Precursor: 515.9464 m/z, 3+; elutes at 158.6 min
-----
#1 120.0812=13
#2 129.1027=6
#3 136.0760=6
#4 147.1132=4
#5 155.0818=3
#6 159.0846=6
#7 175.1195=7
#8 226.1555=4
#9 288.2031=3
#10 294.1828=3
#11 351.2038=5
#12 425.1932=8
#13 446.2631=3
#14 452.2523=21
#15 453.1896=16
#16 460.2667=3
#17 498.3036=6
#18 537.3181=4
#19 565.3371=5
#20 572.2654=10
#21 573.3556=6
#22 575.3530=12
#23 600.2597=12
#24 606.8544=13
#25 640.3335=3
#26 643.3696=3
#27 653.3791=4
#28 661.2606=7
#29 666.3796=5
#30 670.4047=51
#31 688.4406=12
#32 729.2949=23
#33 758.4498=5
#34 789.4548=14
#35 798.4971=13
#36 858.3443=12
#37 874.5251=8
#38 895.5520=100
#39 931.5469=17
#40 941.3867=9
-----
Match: DAFPGYPKPLWVR
Confidence: 99%
Mods: none | Elemental formula: C76H108N18O17 | Explained intensity: 48% | Cleavages seen: 7 of 12
Fragment ions:
imm F	120.0812
imm Y	136.0760
internal PG	155.0818
y1	175.1195
internal PK	226.1555
y3	460.2667
y4	573.3556
y10^2	606.8544
y5-17	653.3791
y5	670.4047
y6	798.4971
y7	895.5520

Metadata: Species in the dataset: Homo sapiens and Toxoplasma gondii RH. The sample: strain: RH AP2XII-1 mAID / AP2XI-2 mAID; material: infected human foreskin fibroblast cells; genotype: AP2XII-1 and AP2XI-2 conditional double knockdown (auxin-inducible degron); treatment: indole-3-acetic acid (AP2 depletion); time: 48 h; medium: DMEM with 10% fetal bovine serum. Protease used: trypsin. Instrument | Q Exactive HF.